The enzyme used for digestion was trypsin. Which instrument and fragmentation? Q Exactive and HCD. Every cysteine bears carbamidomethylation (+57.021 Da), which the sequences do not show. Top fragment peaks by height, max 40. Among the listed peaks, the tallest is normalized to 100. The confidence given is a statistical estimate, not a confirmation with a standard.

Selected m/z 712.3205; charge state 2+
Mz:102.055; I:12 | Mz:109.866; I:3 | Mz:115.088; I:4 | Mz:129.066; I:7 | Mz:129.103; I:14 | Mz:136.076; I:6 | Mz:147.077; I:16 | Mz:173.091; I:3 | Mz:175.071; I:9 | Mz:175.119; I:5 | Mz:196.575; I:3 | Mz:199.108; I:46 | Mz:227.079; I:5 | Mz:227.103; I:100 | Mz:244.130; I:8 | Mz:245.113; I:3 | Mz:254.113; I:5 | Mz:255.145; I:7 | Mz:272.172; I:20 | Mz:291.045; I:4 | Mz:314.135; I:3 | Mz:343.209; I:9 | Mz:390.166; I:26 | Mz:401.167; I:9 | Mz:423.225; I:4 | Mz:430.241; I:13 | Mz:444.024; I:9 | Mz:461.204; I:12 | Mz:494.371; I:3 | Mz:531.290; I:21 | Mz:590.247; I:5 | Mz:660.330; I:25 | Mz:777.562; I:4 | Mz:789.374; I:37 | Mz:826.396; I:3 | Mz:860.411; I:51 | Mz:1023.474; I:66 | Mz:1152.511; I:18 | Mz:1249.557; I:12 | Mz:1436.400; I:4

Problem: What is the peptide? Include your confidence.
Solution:
1. SSPEYAEETSAPR	99%

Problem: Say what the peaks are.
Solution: 102.055 is E immonium, 136.076 is Y immonium, 147.077 is a2, 175.071 is b2, 175.119 is y1, 199.108 is PE-CO internal, 227.103 is PE internal, 244.130 is a3, 254.113 is b3-H2O, 255.145 is y2-NH3, 272.172 is y2, 314.135 is SPE internal, 343.209 is y3, 390.166 is PEY internal, 401.167 is b4, 430.241 is y4, 461.204 is PEYA internal, 531.290 is y5, 590.247 is PEYAE internal, 660.330 is y6, 789.374 is y7, 860.411 is y8, 1023.474 is y9, 1152.511 is y10

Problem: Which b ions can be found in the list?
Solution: b2 and b4.

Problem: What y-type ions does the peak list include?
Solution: y1, y2, y3, y4, y5, y6, y7, y8, y9 and y10.